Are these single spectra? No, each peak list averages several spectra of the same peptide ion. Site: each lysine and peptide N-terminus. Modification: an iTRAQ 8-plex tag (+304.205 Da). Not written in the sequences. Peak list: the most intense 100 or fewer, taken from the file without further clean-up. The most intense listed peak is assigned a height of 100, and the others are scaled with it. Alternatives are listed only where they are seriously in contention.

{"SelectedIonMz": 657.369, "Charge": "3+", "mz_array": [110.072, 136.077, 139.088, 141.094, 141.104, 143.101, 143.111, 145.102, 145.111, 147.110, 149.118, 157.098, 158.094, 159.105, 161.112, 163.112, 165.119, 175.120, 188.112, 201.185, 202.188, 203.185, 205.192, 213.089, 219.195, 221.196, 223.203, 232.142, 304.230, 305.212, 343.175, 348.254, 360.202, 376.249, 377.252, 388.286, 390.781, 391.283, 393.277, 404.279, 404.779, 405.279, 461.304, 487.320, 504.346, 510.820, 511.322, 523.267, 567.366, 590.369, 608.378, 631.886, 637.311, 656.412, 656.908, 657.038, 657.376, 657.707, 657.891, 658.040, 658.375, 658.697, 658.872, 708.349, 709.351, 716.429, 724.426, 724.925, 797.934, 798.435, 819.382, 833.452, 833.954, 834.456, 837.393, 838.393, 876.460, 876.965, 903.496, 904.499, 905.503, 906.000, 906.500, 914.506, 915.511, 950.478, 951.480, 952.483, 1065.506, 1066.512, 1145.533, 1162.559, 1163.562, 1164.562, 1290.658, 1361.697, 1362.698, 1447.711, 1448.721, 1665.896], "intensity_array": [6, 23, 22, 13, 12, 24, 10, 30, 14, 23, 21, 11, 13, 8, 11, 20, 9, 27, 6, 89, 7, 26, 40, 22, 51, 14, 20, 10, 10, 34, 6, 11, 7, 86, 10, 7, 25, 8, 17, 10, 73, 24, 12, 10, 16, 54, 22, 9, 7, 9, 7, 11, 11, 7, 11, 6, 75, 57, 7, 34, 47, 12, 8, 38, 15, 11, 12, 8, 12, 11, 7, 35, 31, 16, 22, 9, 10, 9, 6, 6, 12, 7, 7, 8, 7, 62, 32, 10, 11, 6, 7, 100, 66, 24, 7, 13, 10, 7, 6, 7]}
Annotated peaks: 175.120 y1 +R, 232.142 y2 +G, 360.202 y3 +Q, 523.267 y4 +Y, 637.311 y5 +N, 708.349 y6 +A, 837.393 y7 +E, 950.478 y8 +I, 1065.506 y9 +D, 1162.559 y10 +P, 797.934 y11²⁺ +K, 376.249 b1 +A, 404.779 b2²⁺ +K, 510.820 b4²⁺ +PD, 567.366 b5²⁺ +I, 631.886 b6²⁺ +E, 724.426 b8²⁺ +AN, 158.094 y1-NH3, 343.175 y3-NH3, 819.382 y7-H2O, 1145.533 y10-NH3, 348.254 a1, 657.376 p³⁺, 213.089 internal PD, 136.077 imm. Y, 305.212 cleaved tag, 377.252 b1 13C, 405.279 b2²⁺ 13C, 511.322 b4²⁺ 13C, 657.707 p³⁺ 13C, 658.040 p³⁺ 13C2, 658.375 p³⁺ 13C3, 709.351 y6 13C, 724.925 b8²⁺ 13C, 798.435 y11²⁺ 13C, 838.393 y7 13C, 951.480 y8 13C, 952.483 y8 13C2, 1066.512 y9 13C, 1163.562 y10 13C, 1164.562 y10 13C2
Top candidate: AKPDIEANYQGR (prob. 99%)
Modifications: only the fixed ones
Formula: C72[13C]14H140N24[15N]2O26
Calculated mass: 1969.0842 Da
Intensity explained: 56%
Bond coverage: 11 of 11
Protein: Outer membrane protein Slp (slp, P37194)

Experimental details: Source organism: Escherichia coli. Fragmentation method: HCD.